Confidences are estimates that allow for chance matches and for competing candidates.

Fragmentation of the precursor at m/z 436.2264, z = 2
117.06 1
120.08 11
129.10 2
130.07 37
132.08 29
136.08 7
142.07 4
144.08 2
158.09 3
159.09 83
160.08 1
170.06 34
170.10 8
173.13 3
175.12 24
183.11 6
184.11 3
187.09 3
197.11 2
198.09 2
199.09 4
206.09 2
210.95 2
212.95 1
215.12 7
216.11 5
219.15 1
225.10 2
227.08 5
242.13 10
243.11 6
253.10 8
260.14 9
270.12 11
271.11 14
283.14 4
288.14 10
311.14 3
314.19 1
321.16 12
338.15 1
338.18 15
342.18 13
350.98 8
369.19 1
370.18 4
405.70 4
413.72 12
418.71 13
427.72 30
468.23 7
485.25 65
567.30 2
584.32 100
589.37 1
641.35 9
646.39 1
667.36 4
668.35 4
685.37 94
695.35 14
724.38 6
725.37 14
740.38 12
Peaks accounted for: {"y1 +R": 175.12, "y2 +Y": 338.18, "y3 +F": 485.25, "y4 +V": 584.32, "y5 +T": 685.37, "b2 +WT": 288.14, "y1-NH3": 158.09, "y2-NH3": 321.16, "y3-NH3": 468.23, "y4-NH3": 567.30, "y5-H2O": 667.36, "y5-NH3": 668.35, "b2-H2O": 270.12, "b3-H2O": 369.19, "a2": 260.14, "prec-NH3²⁺": 427.72, "int FY-CO": 283.14, "int FY": 311.14, "Imm-F": 120.08, "Imm-Y": 136.08, "Imm-W": 159.09}
Assignment: WTVFYR [secure, 99%]
Molecular formula: C44H58N10O9
Calculated monoisotopic mass: 870.4388 Da
Mass error: -0.7 ppm
Backbone bonds with an ion: 5 of 5
Protein's organism: Homo sapiens
Precursor neutral mass: 870.438 Da
Order not fixed by the main ion series: none

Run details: Derived from Homo sapiens. These are HCD spectra.